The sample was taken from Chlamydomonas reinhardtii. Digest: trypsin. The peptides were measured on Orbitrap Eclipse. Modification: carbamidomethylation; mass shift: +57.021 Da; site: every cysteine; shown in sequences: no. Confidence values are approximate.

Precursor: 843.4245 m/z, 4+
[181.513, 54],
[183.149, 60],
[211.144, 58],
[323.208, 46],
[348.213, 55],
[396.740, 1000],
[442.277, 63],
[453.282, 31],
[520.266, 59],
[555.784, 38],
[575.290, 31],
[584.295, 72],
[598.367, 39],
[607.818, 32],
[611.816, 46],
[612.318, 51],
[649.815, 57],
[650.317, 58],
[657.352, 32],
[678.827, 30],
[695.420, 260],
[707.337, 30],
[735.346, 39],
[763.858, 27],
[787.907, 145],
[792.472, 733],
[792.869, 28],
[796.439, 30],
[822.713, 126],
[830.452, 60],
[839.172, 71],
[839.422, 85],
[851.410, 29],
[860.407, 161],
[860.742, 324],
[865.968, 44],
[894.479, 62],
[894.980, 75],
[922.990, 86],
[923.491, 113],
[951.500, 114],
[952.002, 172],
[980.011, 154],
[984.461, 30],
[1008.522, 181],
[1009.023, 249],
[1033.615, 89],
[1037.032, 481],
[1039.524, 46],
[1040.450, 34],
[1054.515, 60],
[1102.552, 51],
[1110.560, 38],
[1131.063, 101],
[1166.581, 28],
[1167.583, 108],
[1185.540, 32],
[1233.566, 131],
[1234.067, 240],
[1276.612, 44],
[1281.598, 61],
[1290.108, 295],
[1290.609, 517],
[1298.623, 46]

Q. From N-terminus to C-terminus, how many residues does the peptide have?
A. Length: 39 residues.

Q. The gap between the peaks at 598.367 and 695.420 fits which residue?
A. Measured gap 97.053 versus residue mass 97.053: a match to proline (P).

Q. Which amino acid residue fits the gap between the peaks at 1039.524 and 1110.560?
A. The peaks are 71.036 apart, matching alanine (A) with residue mass 71.037.

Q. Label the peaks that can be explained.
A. a2 at 183.149; b2 at 211.144; int PPK at 323.208; y7^2+ at 348.213; y8^2+ at 396.740; y4 at 442.277; y9^2+ at 453.282; b11^2+ at 520.266; b12^2+ at 555.784; b13-18^2+ at 575.290; b13^2+ at 584.295; y6 at 598.367; b14^2+ at 649.815; b14^2+ iso1 at 650.317; y7 at 695.420; b17^2+ at 735.346; b18^2+ at 763.858; y8 at 792.472; b8 at 796.439; b30^3+ at 822.713; parent-17^4+ at 839.172; parent-17^4+ iso1 at 839.422; b31^3+ at 860.407; b31^3+ iso1 at 860.742; y19^2+ at 865.968; y20^2+ at 894.479; y20^2+ iso1 at 894.980; y21^2+ at 922.990; y21^2+ iso1 at 923.491; y22^2+ at 951.500; y22^2+ iso1 at 952.002; y23^2+ at 980.011; b24^2+ at 984.461; y24^2+ at 1008.522; y24^2+ iso1 at 1009.023; y11 at 1033.615; y25^2+ at 1037.032; b11 at 1039.524; y26^2+ at 1102.552; b12 at 1110.560; y27^2+ at 1131.063; y28^2+ at 1166.581; b13 at 1167.583; b30^2+ at 1233.566; b30^2+ iso1 at 1234.067; b14-17 at 1281.598; b31^2+ at 1290.108; b31^2+ iso1 at 1290.609; b14 at 1298.623

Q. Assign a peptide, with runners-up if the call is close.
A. LPPKGTAMGADAGMGGGGGGGGGRPSADGALPPGVPLGR
Confidence: 99%

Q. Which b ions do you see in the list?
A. b2, b8, b11, b12, b13, b14, b17, b18, b24, b30 and b31.

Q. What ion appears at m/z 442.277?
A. The peak at m/z 442.277 comes from y4, that is, the last 4 residues (PLGR), charge 1+.

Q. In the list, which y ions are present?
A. y4, y6, y7, y8, y9, y11, y19, y20, y21, y22, y23, y24, y25, y26, y27 and y28.